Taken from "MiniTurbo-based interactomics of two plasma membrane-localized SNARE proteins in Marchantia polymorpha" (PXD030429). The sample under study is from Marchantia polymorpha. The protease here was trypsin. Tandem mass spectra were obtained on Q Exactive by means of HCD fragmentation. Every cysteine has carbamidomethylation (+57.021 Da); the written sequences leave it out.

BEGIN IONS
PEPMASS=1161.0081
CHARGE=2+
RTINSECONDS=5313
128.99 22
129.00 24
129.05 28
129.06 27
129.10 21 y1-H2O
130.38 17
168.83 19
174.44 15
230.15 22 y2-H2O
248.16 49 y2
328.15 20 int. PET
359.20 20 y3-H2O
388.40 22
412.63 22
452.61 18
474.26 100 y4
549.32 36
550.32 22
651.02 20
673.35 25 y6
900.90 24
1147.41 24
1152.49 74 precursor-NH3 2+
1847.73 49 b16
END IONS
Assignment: NCTCGRAEIEEAQEAQPETK
Conf.: 0.60